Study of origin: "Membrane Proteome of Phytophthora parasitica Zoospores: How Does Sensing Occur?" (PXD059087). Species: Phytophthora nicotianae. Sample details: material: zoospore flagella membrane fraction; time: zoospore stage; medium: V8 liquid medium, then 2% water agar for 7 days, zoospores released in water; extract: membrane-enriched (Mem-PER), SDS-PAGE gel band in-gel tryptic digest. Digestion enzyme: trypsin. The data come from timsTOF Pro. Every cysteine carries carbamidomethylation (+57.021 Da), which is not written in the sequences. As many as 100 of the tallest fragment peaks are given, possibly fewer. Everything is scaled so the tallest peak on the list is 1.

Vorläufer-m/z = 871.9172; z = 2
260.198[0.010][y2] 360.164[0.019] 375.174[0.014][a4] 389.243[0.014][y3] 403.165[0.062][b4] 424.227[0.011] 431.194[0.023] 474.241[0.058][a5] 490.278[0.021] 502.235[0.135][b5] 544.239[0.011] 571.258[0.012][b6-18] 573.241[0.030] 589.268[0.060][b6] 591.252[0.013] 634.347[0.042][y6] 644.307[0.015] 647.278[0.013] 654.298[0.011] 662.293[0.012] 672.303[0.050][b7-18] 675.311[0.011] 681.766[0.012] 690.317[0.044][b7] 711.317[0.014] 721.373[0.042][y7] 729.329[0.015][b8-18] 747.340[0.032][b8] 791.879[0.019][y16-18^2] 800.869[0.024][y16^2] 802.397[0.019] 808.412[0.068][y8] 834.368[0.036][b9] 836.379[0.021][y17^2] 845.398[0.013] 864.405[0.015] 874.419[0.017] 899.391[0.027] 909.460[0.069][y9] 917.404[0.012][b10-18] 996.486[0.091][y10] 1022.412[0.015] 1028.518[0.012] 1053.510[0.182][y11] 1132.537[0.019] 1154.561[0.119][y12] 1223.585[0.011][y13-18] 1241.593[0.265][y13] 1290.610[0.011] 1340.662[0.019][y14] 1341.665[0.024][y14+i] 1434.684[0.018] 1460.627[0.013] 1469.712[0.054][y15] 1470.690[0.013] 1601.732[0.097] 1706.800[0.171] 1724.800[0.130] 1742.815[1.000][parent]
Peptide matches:
* AAMEVSTGSTSSGSTEIK (prob. 0.99)
Mods: none
Monoisotopic mass: 1741.8040 Da
Cleavages seen: 14 of 17
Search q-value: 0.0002
Neutral mass: 1741.820 Da
Peptide ends: one end was not made by the enzyme